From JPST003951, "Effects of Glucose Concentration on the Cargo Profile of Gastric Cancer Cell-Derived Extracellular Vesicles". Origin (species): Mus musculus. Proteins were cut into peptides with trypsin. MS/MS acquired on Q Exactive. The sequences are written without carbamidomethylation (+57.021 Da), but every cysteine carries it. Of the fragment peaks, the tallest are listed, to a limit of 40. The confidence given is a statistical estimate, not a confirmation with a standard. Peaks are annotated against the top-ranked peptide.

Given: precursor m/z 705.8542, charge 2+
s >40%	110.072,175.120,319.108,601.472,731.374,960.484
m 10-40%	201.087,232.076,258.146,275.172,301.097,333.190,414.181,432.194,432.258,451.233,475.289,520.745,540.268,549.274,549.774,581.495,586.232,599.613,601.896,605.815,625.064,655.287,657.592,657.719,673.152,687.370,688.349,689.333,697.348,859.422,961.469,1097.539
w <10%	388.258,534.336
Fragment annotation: 175.120 y1 +R | 432.258 y3 +KE | 731.374 y6 +PSD | 859.422 y7 +Q | 960.484 y8 +T | 1097.539 y9 +H | 549.274 y9²⁺ | 605.815 y10²⁺ +I | 201.087 b2 +AE | 451.233 b4 +IH | 540.268 y9-H2O²⁺ | 697.348 p-NH3²⁺ | 110.072 imm(H) | 549.774 y9²⁺ iso1
Suggested sequence: AEIHTQPSDKER [very strong]
Modified residues: none
Calculated mass: 1409.6899 Da
Bond coverage: 7 of 11
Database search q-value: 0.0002
Species: Mus musculus
Order taken from the database: A1-E2, P7-D9, K10-E11